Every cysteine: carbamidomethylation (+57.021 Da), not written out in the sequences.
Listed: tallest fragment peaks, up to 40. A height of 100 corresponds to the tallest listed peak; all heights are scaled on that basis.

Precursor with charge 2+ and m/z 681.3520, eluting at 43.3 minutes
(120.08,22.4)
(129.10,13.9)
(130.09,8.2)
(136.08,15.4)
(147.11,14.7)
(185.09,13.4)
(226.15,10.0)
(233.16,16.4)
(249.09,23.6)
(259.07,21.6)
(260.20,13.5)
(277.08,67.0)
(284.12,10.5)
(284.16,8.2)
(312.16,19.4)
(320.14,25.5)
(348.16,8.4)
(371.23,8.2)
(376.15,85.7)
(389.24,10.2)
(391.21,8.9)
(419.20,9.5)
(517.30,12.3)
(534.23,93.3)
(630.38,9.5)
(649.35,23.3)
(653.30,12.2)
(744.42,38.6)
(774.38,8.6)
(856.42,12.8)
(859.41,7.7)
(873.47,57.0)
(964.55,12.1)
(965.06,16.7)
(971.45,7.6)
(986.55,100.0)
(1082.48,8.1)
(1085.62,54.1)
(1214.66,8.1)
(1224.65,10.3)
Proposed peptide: M[+15.9949]EVLENLQELK
Est. probability: 99%
Modifications: oxidation on M1; Elemental formula: C58H100N14O21S; Mass error: -1.0 ppm; From protein: Splicing factor YJU2 (YJU2, Q9BW85); Protein positions: 148-158; Organism: Homo sapiens; Measured neutral mass: 1360.689 Da
Matched peaks: 129.10 = y1-H2O+; 130.09 = y1-NH3+; 147.11 = y1+; 249.09 = a2+; 259.07 = b2-H2O+; 260.20 = y2+; 277.08 = b2+; 312.16 = b3-CH4SO+; 348.16 = a3+; 371.23 = y3-H2O+; 376.15 = b3+; 389.24 = y3+; 517.30 = y4+; 630.38 = y5+; 649.35 = prec-CH4SO++; 744.42 = y6+; 873.47 = y7+; 986.55 = y8+; 1085.62 = y9+; 1214.66 = y10+

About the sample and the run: This one is from Homo sapiens. The experiment used HCD for fragmentation.